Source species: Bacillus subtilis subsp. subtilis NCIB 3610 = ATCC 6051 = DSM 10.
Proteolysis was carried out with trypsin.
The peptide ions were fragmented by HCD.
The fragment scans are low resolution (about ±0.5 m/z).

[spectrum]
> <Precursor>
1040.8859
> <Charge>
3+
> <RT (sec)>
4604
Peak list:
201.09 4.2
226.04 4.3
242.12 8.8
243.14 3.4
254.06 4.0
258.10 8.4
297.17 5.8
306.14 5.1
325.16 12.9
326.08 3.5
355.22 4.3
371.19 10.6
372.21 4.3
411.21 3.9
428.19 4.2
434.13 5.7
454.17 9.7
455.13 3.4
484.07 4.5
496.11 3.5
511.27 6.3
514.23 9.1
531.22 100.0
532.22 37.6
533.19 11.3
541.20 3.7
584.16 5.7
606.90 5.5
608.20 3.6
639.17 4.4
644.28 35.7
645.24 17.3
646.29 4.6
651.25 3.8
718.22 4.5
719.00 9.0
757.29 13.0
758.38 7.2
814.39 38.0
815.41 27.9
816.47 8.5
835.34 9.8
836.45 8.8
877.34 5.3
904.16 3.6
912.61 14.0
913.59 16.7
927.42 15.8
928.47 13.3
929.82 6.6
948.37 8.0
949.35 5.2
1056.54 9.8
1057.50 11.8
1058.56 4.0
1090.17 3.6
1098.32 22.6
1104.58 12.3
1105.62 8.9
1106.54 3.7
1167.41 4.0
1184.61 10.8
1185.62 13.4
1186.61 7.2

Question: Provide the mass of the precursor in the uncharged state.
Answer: The value is 3119.636 Da, the product of (m/z − 1.00728) and 3.

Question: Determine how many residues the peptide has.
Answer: Number of residues: 30.

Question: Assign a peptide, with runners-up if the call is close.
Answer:
#1 [Gln->pyro-Glu]-QAAAEGKPVLGVC[Carbamidomethyl]NGFQILQELGLLPGAMR	0.99

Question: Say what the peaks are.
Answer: 226.04 is a(3) | 254.06 is b(3) | 306.14 is y(2) | 325.16 is b(4) | 434.13 is y(4) | 454.17 is b(5) | 455.13 is b(5) M+1 | 511.27 is b(6) | 514.23 is y(5)-NH3 | 531.22 is y(5) | 532.22 is y(5) M+1 | 639.17 is b(7) | 644.28 is y(6) | 645.24 is y(6) M+1 | 757.29 is y(7) | 758.38 is y(7) M+1 | 814.39 is y(8) | 835.34 is b(9) | 912.61 is b(18)^2+ | 927.42 is y(9) | 948.37 is b(10) | 949.35 is b(10) M+1 | 1056.54 is y(10) | 1104.58 is b(12) | 1105.62 is b(12) M+1 | 1184.61 is y(11)

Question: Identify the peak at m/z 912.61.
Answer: m/z 912.61 = b(18)^2+; the first 18 residues (QAAAEGKPVLGVCNGFQI), charge 2+.

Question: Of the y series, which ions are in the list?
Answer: y2, y4, y5, y6, y7, y8, y9, y10 and y11.